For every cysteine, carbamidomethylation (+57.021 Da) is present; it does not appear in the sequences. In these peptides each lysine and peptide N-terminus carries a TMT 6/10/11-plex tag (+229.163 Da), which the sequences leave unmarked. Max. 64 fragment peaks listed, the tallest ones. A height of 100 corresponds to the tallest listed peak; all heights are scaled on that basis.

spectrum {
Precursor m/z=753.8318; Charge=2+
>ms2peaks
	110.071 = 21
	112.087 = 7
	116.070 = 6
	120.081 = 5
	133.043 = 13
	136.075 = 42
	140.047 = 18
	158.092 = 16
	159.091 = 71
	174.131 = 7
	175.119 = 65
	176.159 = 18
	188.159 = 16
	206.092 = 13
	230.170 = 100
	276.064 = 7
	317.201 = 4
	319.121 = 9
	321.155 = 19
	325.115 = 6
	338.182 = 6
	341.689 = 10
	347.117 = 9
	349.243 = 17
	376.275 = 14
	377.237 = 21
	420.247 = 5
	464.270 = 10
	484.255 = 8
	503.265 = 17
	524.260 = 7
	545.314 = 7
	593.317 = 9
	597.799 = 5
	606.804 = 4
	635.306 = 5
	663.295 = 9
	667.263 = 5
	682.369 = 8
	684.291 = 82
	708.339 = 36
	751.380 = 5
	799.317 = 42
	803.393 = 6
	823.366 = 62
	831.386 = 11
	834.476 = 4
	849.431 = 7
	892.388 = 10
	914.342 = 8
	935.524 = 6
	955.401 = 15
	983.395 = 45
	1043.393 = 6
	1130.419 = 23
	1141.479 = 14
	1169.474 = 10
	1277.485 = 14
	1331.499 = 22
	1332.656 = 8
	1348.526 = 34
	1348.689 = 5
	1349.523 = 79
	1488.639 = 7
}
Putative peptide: FSEDDCWYR, probability 99%
Modifications: only the fixed ones | Chemical formula: C64[13C]4H92N15[15N]O21S | Theoretical neutral mass: 1505.6448 Da | Share of listed intensity explained: 65% | Bond coverage: 8 of 8 | From protein: Tudor domain-containing protein (NEMVEDRAFT_v1g245679, A7SJJ0) | Protein positions: 519-527 | Protein's organism: Nematostella vectensis | Residues the ladder does not order: none
Peak labels:
175.119,y1+
338.182,y2+
524.260,y3+
684.291,y4+
799.317,y5+
914.342,y6+
1043.393,y7+
1130.419,y8+
377.237,b1+
464.270,b2+
593.317,b3+
708.339,b4+
823.366,b5+
983.395,b6+
1169.474,b7+
158.092,y1-NH3+
321.155,y2-NH3+
667.263,y4-NH3+
349.243,a1+
955.401,a6+
1141.479,a7+
276.064,internal DC
319.121,internal CW-CO
347.117,internal CW
112.087,immonium R-NH3
120.081,immonium F
133.043,immonium C(cam)
136.075,immonium Y
159.091,immonium W
230.170,intact tag

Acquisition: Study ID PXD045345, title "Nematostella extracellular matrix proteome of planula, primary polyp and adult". In terms of species, the sample is from Nematostella vectensis. The sample: material: decellularized mesoglea (extracellular matrix). The proteins underwent trypsin digestion. Source instrument: Q Exactive.